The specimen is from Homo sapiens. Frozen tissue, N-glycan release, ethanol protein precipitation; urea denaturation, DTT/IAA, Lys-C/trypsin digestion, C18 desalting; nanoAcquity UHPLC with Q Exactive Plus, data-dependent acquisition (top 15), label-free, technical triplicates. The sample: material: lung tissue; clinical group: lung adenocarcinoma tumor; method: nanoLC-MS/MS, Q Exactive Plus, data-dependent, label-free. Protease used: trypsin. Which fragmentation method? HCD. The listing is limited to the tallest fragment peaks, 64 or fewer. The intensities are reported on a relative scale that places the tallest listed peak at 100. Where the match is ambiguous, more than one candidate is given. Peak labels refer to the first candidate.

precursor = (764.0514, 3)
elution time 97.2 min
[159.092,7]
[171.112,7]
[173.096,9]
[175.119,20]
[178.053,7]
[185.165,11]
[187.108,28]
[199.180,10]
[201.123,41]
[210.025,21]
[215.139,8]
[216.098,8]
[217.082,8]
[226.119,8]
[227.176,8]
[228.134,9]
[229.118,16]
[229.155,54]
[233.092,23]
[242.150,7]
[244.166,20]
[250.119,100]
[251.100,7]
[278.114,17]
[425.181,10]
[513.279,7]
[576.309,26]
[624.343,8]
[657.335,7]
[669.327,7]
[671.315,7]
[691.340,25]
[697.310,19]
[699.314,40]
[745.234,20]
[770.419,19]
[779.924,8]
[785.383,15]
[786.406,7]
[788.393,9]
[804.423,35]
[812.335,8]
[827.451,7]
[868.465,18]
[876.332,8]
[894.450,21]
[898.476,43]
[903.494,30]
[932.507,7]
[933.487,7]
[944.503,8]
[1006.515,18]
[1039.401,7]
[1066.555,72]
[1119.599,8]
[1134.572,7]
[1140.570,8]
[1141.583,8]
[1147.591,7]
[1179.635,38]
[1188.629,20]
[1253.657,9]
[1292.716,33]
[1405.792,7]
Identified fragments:
y5: 576.309
y6: 691.340
y7: 804.423
y8: 903.494
y9: 1066.555
y10: 1179.635
y11: 1292.716
y12: 1405.792
y15^2: 868.465
y17^2: 1006.515
b2: 278.114
b3: 425.181
y7-H2O: 786.406
a2: 250.119
Putative peptide: NYFENTDILIYVIDSADRK via the M+1 peak
Match probability: 90%
Modified residues: none
Formula: C103H157N25O34
From protein: ADP-ribosylation factor-like protein 3 (ARL3, P36405)
Taxon: Homo sapiens
Order taken from the database: N1-Y2, N5-D7, S15-K19